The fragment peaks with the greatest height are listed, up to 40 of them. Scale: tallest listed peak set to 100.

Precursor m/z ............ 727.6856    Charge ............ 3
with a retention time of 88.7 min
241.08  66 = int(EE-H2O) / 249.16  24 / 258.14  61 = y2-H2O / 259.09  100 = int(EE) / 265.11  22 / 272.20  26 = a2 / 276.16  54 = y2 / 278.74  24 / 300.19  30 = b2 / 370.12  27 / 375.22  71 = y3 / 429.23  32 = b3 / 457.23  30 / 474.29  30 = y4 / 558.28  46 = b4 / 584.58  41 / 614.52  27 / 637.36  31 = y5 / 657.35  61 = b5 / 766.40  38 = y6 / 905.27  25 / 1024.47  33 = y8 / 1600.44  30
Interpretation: K[+72.0211]VEEVLEEEEEEYVVEK (0.90)
Precursor error: +4.1 ppm
Share of listed intensity explained: 73%
Cleavages seen: 10 of 16
Species: Homo sapiens
Precursor neutral mass: 2180.035 Da
Order not shown by the fragments: K1-V2, L6-E9, E16-K17

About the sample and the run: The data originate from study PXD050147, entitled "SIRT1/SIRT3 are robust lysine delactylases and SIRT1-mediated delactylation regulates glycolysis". The sample under study is from Homo sapiens. Sample conditions: strain: HepG2; material: cells; health: hepatoblastoma; genotype: wild type; extract: lysine lactylation peptide enrichment (pan anti-Kla). Digested with trypsin. The fragmentation method was HCD, and the measurements were made on Q Exactive HF.